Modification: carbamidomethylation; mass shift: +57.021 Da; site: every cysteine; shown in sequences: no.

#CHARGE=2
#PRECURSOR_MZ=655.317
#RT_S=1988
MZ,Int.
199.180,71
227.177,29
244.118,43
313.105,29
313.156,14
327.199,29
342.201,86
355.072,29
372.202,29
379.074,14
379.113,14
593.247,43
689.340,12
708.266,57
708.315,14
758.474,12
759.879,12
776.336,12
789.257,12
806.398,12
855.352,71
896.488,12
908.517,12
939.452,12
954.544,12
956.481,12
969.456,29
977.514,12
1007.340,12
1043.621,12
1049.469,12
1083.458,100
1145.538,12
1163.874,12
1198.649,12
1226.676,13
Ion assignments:
593.247	y(5)
708.266	y(6)
855.352	y(7)
1083.458	y(9)
227.177	b(2)
342.201	b(3)
199.180	a(2)
Leading candidate: LLDLFDSEDSR
Reliability: very strong
Modifications: none
Monoisotopic mass: 1308.6198 Da
Share of listed intensity explained: 49%
Bond coverage: 5 of 10
From protein: Serine/threonine protein phosphatase 2A regulatory subunit (LOC101493223, A0A3Q7XAH6)
Species: Cicer arietinum
Measured neutral mass: 1308.619 Da
Residues whose order the peaks leave open: S7-R11

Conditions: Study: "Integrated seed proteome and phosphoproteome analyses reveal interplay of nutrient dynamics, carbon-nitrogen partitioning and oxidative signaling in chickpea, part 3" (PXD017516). This one is from Cicer arietinum. Proteolytic enzyme: trypsin. Acquisition instrument: TripleTOF 6600.